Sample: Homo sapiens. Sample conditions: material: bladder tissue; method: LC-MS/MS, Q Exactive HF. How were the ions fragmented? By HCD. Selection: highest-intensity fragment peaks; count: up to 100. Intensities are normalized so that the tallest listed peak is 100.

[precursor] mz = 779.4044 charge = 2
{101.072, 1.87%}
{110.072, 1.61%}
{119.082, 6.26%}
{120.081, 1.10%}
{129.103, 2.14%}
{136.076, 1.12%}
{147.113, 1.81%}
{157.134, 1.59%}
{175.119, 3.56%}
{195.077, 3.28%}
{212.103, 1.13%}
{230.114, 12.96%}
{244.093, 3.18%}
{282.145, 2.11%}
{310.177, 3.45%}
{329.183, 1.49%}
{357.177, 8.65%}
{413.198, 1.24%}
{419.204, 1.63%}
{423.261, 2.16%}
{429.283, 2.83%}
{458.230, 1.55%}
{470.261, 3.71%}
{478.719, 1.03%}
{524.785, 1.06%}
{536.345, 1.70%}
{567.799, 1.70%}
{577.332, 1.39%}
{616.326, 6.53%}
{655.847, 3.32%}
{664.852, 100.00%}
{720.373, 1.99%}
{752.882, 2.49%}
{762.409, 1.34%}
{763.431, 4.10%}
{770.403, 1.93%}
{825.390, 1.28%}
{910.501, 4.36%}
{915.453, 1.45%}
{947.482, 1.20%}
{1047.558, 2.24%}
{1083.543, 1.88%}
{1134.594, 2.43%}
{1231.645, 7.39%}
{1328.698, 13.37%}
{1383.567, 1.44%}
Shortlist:
- TQPPSHFSVSTITR, probability 99%
Modified residues: none
Chemical formula: C68H108N20O22
Monoisotopic mass: 1556.7947 Da
Precursor error: -0.3 ppm
Intensity explained: 75%
Backbone bonds with an ion: 8 of 13
Species: Homo sapiens
Precursor neutral mass: 1556.794 Da
Order not fixed by the main ion series: T1-Q2, S8-V9, S10-T13
What each peak is: Imm-Q (101.072), Imm-H (110.072), Imm-F (120.081), y1 (175.119), b2-H2O (212.103), b2 (230.114), internal-PPS (282.145), internal-PPSH (419.204), y10++ (567.799), y5 (577.332), y11++ (616.326), y12-H2O++ (655.847), y12++ (664.852), y13-NH3++ (720.373), y7 (763.431), parent-H2O++ (770.403), y8 (910.501), y9 (1047.558), y10 (1134.594), y11 (1231.645), y12 (1328.698)